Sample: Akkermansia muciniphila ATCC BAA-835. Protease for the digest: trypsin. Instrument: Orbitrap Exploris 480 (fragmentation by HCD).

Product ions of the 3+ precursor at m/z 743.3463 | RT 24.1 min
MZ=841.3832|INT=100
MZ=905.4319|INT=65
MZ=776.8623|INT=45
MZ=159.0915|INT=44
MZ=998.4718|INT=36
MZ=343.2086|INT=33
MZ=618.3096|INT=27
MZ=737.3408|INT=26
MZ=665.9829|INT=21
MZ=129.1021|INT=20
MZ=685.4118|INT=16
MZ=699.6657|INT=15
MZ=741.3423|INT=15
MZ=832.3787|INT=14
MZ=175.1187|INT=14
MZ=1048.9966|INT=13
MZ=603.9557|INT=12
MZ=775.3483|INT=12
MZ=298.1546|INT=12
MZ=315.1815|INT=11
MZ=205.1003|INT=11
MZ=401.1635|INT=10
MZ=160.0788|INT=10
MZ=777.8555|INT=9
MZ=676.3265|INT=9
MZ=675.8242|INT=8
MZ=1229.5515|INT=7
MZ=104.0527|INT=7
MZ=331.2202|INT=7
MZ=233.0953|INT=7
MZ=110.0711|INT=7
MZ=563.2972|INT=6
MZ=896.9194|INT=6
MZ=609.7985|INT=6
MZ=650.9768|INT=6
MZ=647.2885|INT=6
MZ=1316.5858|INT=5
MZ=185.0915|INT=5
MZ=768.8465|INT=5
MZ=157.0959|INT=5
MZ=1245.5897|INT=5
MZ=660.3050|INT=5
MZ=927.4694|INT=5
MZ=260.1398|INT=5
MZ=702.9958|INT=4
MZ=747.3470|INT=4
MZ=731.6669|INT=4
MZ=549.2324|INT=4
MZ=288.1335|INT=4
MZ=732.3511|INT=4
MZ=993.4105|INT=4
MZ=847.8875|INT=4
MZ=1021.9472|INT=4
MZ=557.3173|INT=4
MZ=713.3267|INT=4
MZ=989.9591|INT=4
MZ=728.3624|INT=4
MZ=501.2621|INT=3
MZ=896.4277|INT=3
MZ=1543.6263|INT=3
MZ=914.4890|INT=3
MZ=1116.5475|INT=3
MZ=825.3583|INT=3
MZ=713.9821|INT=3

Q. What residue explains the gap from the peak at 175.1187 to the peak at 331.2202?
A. Measured gap 156.1015 versus residue mass 156.1011: a match to arginine (R).

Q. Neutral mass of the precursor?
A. In daltons, 2227.017, from (m/z − 1.00728) × 3.

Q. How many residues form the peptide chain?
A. 18 residues long.

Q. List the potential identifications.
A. MTWKEAMDQYGSDKPERR (confidence 99%)

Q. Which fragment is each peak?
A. 104.0527 = immonium M | 159.0915 = immonium W | 175.1187 = y1 | 205.1003 = a2 | 233.0953 = b2 | 260.1398 = internal TW-CO | 288.1335 = internal TW | 315.1815 = internal WK | 331.2202 = y2 | 343.2086 = y5^2 | 401.1635 = b3-H2O | 557.3173 = y4 | 603.9557 = y15^3 | 609.7985 = y10-NH3^2 | 618.3096 = y10^2 | 665.9829 = y16^3 | 675.8242 = y11^2 | 676.3265 = y11^2+i | 685.4118 = y5 | 699.6657 = y17^3 | 737.3408 = precursor-H2O^3 | 741.3423 = y12^2 | 747.3470 = b6 | 776.8623 = y13^2 | 832.3787 = y14-H2O^2 | 841.3832 = y14^2 | 896.4277 = y15-H2O^2 | 896.9194 = y15-NH3^2 | 905.4319 = y15^2 | 927.4694 = y8-NH3 | 989.9591 = y16-NH3^2 | 993.4105 = b8 | 998.4718 = y16^2 | 1048.9966 = y17^2 | 1543.6263 = b13
Probably mixed in: NNRFDQPIEDSHTLGTVMR (3+), giving 563.2972 = y5 | 647.2885 = b5 | 775.3483 = b6 | 914.4890 = y8 | 1116.5475 = y10 | 1229.5515 = b10 | 1245.5897 = y11 | 1316.5858 = b11